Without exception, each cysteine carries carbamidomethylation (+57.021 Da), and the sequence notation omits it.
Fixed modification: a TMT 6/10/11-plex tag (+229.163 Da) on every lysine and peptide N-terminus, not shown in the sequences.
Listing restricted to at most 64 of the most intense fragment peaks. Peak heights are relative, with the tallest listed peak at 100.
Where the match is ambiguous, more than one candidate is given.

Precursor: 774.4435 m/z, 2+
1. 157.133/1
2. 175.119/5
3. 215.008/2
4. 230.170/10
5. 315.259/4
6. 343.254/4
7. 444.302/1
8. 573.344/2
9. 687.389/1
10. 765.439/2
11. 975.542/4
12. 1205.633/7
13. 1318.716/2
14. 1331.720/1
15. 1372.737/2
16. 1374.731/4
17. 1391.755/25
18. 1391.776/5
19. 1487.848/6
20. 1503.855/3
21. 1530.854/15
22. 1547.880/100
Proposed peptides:
1) ITEAEKNER	90%
PTMs: only the fixed ones | Cleavages seen: 4 of 8 | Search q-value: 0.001 | Precursor neutral mass: 1546.872 Da
Fragment matches:
175.119  y1
230.170  tag ion
315.259  a1
343.254  b1
444.302  b2
573.344  b3
687.389  b8++
765.439  parent-H2O++
975.542  y6
1205.633  y8
1547.880  parent

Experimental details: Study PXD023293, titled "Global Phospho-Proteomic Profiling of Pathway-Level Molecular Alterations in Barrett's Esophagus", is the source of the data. This one is from Homo sapiens. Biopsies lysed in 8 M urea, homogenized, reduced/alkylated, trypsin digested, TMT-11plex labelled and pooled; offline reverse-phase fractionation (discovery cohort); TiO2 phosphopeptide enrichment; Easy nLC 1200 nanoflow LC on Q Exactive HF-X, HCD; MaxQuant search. The sample: material: esophageal biopsy; multiplexed: Barrett's esophagus, paired adjacent normal and non-Barrett's control biopsies. Digestion: trypsin. Analysis was carried out on Q Exactive HF-X. Fragment peaks have been charge-reduced to 1+ wherever their charge could be determined.